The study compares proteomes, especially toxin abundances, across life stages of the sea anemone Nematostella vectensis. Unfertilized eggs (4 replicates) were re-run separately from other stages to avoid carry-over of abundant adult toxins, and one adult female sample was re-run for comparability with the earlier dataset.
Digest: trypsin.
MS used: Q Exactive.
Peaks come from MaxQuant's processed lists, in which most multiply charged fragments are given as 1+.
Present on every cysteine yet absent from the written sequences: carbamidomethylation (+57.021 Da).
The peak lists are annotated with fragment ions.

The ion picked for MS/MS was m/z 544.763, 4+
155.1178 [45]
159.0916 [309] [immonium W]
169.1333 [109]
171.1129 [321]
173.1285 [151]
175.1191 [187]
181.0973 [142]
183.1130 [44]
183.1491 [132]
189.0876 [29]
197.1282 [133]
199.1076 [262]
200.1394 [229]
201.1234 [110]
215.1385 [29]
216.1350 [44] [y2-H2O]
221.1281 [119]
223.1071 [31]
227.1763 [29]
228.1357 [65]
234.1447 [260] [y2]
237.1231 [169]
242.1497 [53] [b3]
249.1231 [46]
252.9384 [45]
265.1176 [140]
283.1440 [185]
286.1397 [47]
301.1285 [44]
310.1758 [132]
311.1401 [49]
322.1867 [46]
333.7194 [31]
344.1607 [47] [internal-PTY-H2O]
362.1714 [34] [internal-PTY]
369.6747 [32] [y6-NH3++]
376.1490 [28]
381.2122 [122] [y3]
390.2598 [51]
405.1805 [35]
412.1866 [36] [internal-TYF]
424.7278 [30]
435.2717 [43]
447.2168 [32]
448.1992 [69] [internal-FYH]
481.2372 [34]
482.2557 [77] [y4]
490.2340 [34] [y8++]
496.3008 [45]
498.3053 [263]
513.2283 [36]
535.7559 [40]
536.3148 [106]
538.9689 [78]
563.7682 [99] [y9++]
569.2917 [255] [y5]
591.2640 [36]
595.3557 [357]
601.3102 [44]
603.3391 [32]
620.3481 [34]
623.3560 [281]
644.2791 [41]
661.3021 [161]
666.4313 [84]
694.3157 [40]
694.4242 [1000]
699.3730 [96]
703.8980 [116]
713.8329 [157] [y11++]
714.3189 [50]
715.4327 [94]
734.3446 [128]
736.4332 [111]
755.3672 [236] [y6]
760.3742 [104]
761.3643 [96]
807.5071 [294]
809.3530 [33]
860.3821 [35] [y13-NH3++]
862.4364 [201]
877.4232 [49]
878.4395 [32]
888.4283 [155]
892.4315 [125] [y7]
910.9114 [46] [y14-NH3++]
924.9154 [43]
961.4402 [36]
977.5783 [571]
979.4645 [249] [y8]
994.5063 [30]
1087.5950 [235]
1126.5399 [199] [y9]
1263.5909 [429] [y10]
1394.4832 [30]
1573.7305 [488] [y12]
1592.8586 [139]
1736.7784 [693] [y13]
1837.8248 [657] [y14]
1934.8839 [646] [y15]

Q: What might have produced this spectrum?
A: AGIPTYFYHFSHWSTFSK
ID confidence: 99%

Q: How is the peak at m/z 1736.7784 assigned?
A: The signal at m/z 1736.7784 is annotated y13: the last 13 residues (YFYHFSHWSTFSK), charge 1+.

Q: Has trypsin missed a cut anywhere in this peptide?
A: No missed cleavages.

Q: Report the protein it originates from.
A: Carboxylic ester hydrolase (NEMVEDRAFT_v1g191125, A7SLM2), residues 425 to 442.

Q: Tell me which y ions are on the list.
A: y2, y3, y4, y5, y6, y7, y8, y9, y10, y11, y12, y13, y14 and y15.